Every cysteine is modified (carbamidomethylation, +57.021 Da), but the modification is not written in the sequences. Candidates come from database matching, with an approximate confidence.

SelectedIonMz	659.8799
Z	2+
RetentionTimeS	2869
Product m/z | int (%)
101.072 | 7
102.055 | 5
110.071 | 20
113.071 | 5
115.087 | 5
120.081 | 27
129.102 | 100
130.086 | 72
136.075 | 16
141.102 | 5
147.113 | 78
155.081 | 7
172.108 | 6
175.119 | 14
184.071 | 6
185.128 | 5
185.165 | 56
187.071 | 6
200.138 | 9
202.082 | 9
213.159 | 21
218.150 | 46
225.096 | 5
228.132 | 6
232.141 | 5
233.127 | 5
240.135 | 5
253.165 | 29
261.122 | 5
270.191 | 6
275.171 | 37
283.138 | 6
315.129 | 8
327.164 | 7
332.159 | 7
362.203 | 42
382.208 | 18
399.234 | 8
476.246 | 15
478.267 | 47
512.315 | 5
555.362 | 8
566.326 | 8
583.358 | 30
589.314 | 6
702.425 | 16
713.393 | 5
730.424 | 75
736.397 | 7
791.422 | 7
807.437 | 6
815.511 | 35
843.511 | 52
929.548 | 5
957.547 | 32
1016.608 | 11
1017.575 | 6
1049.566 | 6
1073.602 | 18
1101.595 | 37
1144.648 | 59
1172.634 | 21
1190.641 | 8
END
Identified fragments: y_1+ +K (147.11) | y_2+ +A (218.15) | y_3+ +G (275.17) | y_4+ +S (362.20) | y_5+ +N (476.25) | y_7+ +FL (736.40) | y_8+ +A (807.44) | y_10+ +EL (1049.57) | b_2+ +LR (270.19) | b_3+ +E (399.23) | b_4+ +L (512.32) | b_5+ +A (583.36) | b_6+ +F (730.42) | b_7+ +L (843.51) | b_8+ +N (957.55) | b_10+ +SG (1101.60) | b_11+ +A (1172.63) | y_1-H2O+ (129.10) | y_1-NH3+ (130.09) | y_2-H2O+ (200.14) | b_2-NH3+ (253.17) | b_3-NH3+ (382.21) | b_5-NH3+ (566.33) | b_6-NH3+ (713.39) | a_5+ (555.36) | a_6+ (702.43) | a_7+ (815.51) | a_10+ (1073.60) | a_11+ (1144.65) | int. NS-H2O (184.07) | int. LA (185.13) | int. NS (202.08) | int. LN (228.13) | imm E (102.06) | imm F (120.08)
Matches:
- LRELAFLNSGAK, 99%
Error: +3.6 ppm
Matched intensity: 75%
Bonds covered: 10 of 11
From protein: DNA gyrase subunit B (gyrB, N0AYI5)
Location: 206-217
Residues the ladder does not order: L1-R2

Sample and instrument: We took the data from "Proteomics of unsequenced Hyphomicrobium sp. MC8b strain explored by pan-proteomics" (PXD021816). Biological source: Hyphomicrobium sp. MC8b. Experimental condition: strain: MC8b; material: cells; medium: mineral minimal medium; time: exponential phase; genome: PRJEB40967. The digestion used trypsin. MS instrument: Q Exactive HF.